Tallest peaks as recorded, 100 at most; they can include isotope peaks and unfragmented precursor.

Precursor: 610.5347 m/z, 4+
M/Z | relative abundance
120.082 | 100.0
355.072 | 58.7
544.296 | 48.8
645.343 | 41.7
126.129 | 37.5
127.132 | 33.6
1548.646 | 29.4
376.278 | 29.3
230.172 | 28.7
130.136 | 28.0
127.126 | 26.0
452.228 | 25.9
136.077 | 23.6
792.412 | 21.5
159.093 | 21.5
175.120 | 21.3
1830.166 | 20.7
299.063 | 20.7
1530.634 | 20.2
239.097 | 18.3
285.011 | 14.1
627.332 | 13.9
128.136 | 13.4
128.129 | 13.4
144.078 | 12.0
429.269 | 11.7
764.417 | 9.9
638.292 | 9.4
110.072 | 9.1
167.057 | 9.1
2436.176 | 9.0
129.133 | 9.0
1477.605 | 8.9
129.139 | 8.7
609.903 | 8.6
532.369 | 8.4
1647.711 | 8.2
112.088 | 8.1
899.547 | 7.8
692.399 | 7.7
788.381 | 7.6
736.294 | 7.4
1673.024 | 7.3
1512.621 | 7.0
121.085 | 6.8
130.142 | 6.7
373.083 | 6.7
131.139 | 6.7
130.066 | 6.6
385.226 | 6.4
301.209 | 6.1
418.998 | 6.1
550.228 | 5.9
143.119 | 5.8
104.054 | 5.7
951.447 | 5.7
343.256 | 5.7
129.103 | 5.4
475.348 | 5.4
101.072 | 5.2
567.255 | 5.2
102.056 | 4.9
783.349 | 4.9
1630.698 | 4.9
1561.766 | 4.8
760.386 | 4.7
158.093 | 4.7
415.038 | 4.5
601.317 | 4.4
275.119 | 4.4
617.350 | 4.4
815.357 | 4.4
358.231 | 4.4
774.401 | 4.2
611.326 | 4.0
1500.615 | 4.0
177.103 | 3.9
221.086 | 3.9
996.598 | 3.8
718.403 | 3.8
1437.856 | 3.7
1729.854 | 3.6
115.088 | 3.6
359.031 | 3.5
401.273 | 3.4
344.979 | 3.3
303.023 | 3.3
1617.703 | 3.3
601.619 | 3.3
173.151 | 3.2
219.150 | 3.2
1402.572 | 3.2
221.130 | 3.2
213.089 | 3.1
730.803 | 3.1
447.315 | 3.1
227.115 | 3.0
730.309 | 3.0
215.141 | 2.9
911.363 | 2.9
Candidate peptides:
1. (+229.16)-AGADTFVAGSAVFGAPDADGGYR with a potassium ion in place of a proton (+37.956 Da) (unlocalised) (0.90)
Protein match: Ribulose-phosphate 3-epimerase 2 (rpe2, Q04539)
Taxon: Cupriavidus necator
Precursor neutral mass: 2438.110 Da
What each peak is:
- 112.088: R-NH3 immonium
- 120.082: F immonium
- 121.085: F immonium isotope
- 126.129: reporter ion
- 127.126: reporter ion
- 127.132: reporter ion
- 128.129: reporter ion
- 128.136: reporter ion
- 129.133: reporter ion
- 129.139: reporter ion
- 130.136: reporter ion
- 130.142: reporter ion
- 131.139: reporter ion
- 136.077: Y immonium
- 158.093: y1-NH3
- 175.120: y1
- 230.172: cleaved tag
- 301.209: b1
- 358.231: b2
- 401.273: a3
- 429.269: b3
- 452.228: y4
- 544.296: b4
- 550.228: y5-NH3
- 567.255: y5
- 617.350: a5
- 627.332: b5-H2O
- 638.292: y6
- 645.343: b5
- 730.309: y15-H2O++
- 730.803: y15-NH3++
- 764.417: a6
- 774.401: b6-H2O
- 792.412: b6
- 815.357: y17-H2O++
- 1477.605: y15
- 1530.634: y16-H2O
- 1548.646: y16
- 1630.698: y17-NH3
- 1647.711: y17

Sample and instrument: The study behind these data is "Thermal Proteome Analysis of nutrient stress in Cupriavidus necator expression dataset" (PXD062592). Organism: Cupriavidus necator H16. Experimental condition: strain: H16; material: cells. Protease used: trypsin. Instrument | Q Exactive. Charge deconvolution was applied to those fragments whose charge was readable.